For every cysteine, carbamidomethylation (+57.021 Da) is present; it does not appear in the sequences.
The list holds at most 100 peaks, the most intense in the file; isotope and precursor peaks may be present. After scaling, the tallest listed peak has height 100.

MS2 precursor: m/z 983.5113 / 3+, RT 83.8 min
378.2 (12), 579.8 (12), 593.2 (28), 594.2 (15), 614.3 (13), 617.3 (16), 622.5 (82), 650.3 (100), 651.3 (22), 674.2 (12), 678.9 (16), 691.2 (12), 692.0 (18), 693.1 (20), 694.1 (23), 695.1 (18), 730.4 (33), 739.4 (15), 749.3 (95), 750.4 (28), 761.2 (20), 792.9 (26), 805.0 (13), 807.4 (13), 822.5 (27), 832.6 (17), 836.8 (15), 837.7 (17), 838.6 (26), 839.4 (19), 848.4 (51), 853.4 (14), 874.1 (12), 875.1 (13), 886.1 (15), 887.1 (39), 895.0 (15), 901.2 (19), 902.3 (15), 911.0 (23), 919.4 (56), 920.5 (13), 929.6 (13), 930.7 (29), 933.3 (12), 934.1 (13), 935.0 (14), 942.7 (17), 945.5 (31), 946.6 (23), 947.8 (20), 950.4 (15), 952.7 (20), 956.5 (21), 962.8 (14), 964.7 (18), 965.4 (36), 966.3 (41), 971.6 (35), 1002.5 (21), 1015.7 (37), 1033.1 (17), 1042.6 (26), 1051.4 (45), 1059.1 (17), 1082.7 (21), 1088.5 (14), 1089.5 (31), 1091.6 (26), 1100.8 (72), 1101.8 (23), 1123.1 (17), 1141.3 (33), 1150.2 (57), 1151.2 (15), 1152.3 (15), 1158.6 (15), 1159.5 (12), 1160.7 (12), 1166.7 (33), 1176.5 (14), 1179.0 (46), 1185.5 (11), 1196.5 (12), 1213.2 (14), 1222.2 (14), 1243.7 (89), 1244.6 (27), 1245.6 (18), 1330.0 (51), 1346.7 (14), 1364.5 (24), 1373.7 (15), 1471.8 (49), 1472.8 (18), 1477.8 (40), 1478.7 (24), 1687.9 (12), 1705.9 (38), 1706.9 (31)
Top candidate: LQDIFSQLGSSSTIDLPQVAVVGSQSSGK
Confidence: 0.99
Theoretical neutral mass: 2947.5138 Da
Bond coverage: 19 of 28
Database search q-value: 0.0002
Measured neutral mass: 2947.512 Da
Stretches of unproven order: L1-F5, G9-S10, S12-T13, P17-Q18, S27-K29
Assigned peaks:
m/z 650.3: y7
m/z 749.3: y8
m/z 1243.7: y13
m/z 622.5: y13++
m/z 1100.8: b21++
m/z 1150.2: b22++
m/z 919.4: y10
m/z 1330.0: b26++
m/z 848.4: y9
m/z 1471.8: y15
m/z 1179.0: b23++
m/z 1051.4: b20++
m/z 966.3: b18++
m/z 1477.8: b14
m/z 887.1: y18++
m/z 1705.9: b16
m/z 1015.7: b19++
m/z 1141.3: b22-H2O++
m/z 730.4: b14-H2O++
m/z 1166.7: y24++
m/z 1706.9: b16 iso1
m/z 1089.5: b10
m/z 945.5: b8
m/z 930.7: y19++
m/z 750.4: y8 iso1
m/z 593.2: y6
m/z 1244.6: y13 iso1
m/z 792.9: y16++
m/z 1091.6: b21-H2O++
m/z 1478.7: b14 iso1
m/z 946.6: b8 iso1
m/z 651.3: y7 iso1
m/z 1002.5: b9 or y21++
m/z 1472.8: y15 iso1
m/z 1059.1: y22++
m/z 1123.1: y23++
m/z 678.9: y14++
m/z 617.3: b5
m/z 739.4: b14++
m/z 1158.6: b11-H2O
m/z 1213.2: b24-H2O++
m/z 1222.2: b24++
m/z 853.4: b16++
m/z 920.5: y10 iso1
m/z 1687.9: b16-H2O
m/z 378.2: y4
m/z 1159.5: b11-H2O iso1

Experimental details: Digestion: trypsin. MS2 fragmentation method: CID. MS2 resolution: low (0.5 m/z tolerance).